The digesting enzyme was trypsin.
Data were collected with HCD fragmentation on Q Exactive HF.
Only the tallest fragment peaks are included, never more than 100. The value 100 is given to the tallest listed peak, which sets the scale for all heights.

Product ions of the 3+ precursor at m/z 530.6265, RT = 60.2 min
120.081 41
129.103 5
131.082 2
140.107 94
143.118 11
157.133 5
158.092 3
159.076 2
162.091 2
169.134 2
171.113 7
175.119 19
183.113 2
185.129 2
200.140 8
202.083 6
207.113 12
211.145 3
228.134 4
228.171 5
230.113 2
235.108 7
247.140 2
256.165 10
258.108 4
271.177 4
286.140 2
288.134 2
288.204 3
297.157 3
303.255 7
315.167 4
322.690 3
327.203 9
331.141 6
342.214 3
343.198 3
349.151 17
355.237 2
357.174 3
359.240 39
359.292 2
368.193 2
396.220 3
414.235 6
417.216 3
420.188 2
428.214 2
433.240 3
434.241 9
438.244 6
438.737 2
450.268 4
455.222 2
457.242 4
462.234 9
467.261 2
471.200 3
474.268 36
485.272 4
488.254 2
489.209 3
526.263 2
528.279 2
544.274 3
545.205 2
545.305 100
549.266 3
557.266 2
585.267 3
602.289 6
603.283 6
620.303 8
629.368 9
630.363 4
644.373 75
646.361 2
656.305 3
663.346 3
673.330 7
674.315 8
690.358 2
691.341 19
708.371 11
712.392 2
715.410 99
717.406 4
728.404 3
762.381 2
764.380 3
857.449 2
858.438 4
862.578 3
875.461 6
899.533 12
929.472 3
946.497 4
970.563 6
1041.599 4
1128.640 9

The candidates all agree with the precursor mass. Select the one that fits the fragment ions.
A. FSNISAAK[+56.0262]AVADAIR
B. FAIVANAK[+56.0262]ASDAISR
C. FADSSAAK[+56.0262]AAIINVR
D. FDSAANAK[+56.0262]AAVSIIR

The answer is A. Compare the matched b and y ions: 21 for A, 2 for B, 2 for C and 3 for D.

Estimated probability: 90%
Peaks accounted for: {"imm F": 120.081, "int(SA-CO)": 131.082, "int(AV-CO)": 143.118, "int(AI-CO)": 157.133, "y1-NH3": 158.092, "int(SA)": 159.076, "int(AV)": 171.113, "y1": 175.119, "int(AI)": 185.129, "int(NI-CO)": 200.140, "int(SN)": 202.083, "a2": 207.113, "int(NI)": 228.134, "int(AK[+56.0262]-CO)": 228.171, "int(SAA)": 230.113, "b2": 235.108, "int(AK[+56.0262])": 256.165, "int(ADA)": 258.108, "y2-NH3": 271.177, "int(VAD)": 286.140, "y2": 288.204, "int(SNI-H2O)": 297.157, "int(SNI)": 315.167, "y6^2": 322.690, "int(AAK[+56.0262])": 327.203, "b3-H2O": 331.141, "y3-NH3": 342.214, "int(ISAA)": 343.198, "b3": 349.151, "y3": 359.240, "int(SAAK[+56.0262])": 414.235, "a4": 434.241, "y8^2": 450.268, "y4-NH3": 457.242, "b4": 462.234, "y4": 474.268, "y5-NH3": 528.279, "y5": 545.305, "b5": 549.266, "b6-H2O": 602.289, "b6-NH3": 603.283, "b6": 620.303, "y6": 644.373, "a7": 663.346, "b7-H2O": 673.330, "b7-NH3": 674.315, "b7": 691.341, "y7": 715.410, "b8-H2O": 857.449, "b8-NH3": 858.438, "b8": 875.461, "y8": 899.533, "b9-NH3": 929.472, "b9": 946.497, "y9": 970.563, "y10": 1041.599, "y11": 1128.640}